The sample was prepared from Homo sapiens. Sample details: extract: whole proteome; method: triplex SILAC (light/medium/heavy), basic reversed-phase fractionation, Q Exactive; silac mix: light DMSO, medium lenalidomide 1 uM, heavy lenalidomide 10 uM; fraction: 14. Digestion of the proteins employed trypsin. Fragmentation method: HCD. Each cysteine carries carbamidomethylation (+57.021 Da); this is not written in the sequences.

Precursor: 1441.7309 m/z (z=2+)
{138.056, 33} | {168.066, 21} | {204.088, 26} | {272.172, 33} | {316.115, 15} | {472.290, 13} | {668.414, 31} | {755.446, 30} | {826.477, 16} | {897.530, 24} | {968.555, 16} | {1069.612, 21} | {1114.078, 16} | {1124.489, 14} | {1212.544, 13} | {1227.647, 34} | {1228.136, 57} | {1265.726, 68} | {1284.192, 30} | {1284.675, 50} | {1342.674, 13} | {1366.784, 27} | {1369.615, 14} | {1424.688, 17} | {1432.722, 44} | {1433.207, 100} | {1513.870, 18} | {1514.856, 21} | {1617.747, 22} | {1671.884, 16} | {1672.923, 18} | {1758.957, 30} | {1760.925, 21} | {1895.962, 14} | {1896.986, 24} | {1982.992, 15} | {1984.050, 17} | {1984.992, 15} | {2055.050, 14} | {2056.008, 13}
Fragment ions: y2 272.17, y4 472.29, y6 668.41, y7 755.45, y8 826.48, y9 897.53, y10 968.56, y11 1069.61, y13 1265.73, y14 1366.78, y15 1513.87, y17 1671.88, y18 1758.96, y19 1895.96, y20 1982.99, y25^2 1227.65, y26^2 1284.19, b3 316.12, b11 1124.49, b14 1369.62, b16 1617.75, parent-H2O^2 1432.72, parent-NH3^2 1433.21
Proposed peptide: EADLPMTAASHSSAFTPVTAAASPVSLPR
Posterior probability: 0.99
Elemental formula: C125H200N34O42S
Precursor mass error: +6.7 ppm
Bond coverage: 17 of 28
Protein: DDB1- and CUL4-associated factor 1 (DCAF1, Q9Y4B6)
Position in protein: 873-901
Protein's organism: Homo sapiens
Observed mass: 2881.447 Da
Order taken from the database: E1-D3, P5-A9, S13-A14, P17-V18, P24-V25, S26-L27, P28-R29